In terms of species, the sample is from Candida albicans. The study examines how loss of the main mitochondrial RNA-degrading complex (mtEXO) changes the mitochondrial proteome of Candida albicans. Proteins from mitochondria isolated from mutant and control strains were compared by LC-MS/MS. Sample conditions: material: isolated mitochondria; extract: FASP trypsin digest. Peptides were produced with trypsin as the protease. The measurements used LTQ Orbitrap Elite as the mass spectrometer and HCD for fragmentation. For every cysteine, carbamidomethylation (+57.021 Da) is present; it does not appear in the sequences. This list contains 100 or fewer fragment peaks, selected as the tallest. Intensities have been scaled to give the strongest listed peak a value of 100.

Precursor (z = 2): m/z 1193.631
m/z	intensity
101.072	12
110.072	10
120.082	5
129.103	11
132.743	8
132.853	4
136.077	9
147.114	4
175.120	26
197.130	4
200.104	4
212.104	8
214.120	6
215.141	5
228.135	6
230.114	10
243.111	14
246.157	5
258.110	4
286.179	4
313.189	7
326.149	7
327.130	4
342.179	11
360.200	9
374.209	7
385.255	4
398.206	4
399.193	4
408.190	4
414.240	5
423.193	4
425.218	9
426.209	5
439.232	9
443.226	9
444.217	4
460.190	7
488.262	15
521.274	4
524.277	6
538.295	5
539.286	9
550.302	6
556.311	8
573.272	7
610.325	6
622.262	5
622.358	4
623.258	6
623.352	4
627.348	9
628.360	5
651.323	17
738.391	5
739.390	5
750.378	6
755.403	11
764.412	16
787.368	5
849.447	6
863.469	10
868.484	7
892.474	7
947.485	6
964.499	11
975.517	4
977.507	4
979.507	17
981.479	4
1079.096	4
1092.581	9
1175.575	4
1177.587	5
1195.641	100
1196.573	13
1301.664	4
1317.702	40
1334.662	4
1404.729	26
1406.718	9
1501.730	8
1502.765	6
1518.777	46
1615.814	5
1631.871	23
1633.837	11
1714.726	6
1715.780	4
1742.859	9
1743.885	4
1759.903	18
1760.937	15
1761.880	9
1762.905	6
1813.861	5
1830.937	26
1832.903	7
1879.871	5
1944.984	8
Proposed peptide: VNQTLAQINSPQLSQLYQNAR
ID confidence: 99%
Runners-up: n/a
Modifications: none
Elemental formula: C102H168N32O34
Calculated mass: 2385.2401 Da
Intensity explained: 53%
Cleavages seen: 18 of 20
Neutral mass: 2385.247 Da
Peak identities:
imm Q	101.072
imm Y	136.077
y(1)	175.120
internal-TL-18	197.130
internal-AQ	200.104
internal-QT-18	212.104
b(2)	214.120
internal-TL	215.141
internal-IN	228.135
internal-QT	230.114
internal-NQ	243.111
y(2)	246.157
internal-TLA	286.179
internal-LAQ	313.189
b(3)	342.179
y(3)	360.200
internal-QTLA	414.240
b(4)-18	425.218
b(4)	443.226
y(4)	488.262
b(5)-18	538.295
b(5)-17	539.286
b(5)	556.311
b(6)-17	610.325
b(6)	627.348
y(5)	651.323
b(7)-17	738.391
b(7)	755.403
y(6)	764.412
b(8)	868.484
y(7)	892.474
y(8)	979.507
y(9)	1092.581
y(11)	1317.702
y(12)	1404.729
y(13)-17	1501.730
y(13)	1518.777
y(14)	1631.871
y(15)-17	1742.859
y(15)	1759.903
y(16)	1830.937